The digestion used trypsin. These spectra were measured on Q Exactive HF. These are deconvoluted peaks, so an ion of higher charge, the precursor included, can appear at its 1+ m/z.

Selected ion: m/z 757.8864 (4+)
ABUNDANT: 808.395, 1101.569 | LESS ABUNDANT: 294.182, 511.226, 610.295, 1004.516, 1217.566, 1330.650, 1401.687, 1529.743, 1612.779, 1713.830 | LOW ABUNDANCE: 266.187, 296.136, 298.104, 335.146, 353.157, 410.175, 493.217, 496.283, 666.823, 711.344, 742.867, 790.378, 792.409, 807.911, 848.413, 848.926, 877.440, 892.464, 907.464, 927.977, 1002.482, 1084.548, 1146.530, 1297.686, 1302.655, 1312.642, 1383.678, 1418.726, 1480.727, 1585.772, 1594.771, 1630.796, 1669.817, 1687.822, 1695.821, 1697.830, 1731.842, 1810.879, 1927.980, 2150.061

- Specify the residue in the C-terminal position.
  R, that is, arginine.

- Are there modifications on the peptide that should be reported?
  None.

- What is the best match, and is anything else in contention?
  SQHGTPTTQHAALAQTTPVPPVPTGGSFSR, 99%

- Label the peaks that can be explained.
  294.182 [internal-PVP], 296.136 [internal-HGT], 335.146 [b(3)-H2O], 353.157 [b(3)], 410.175 [b(4)], 493.217 [b(5)-H2O], 511.226 [b(5)], 610.295 [y(6)], 711.344 [y(7)], 790.378 [y(8)-H2O], 808.395 [y(8)], 907.464 [y(9)], 1004.516 [y(10)], 1084.548 [y(11)-NH3], 1101.569 [y(11)], 1146.530 [b(11)], 1217.566 [b(12)], 1297.686 [y(13)], 1302.655 [a(13)], 1312.642 [b(13)-H2O], 1330.650 [b(13)], 1383.678 [b(14)-H2O], 1401.687 [b(14)], 1529.743 [b(15)], 1612.779 [b(16)-H2O], 1630.796 [b(16)], 1713.830 [b(17)-H2O], 1731.842 [b(17)], 1810.879 [b(18)-H2O]

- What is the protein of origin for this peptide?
  Uncharacterized protein (VDGE_00437, A0A444S8R0), residues 214 to 243; the same sequence is also encoded elsewhere (other genes: 1).

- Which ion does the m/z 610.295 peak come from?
  m/z 610.295: y(6), the last 6 residues (GGSFSR), charge 1+.

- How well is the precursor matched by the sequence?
  Against the calculated m/z of 757.8863, the error is +0.1 ppm.

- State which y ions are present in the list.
  y6, y7, y8, y9, y10, y11 and y13.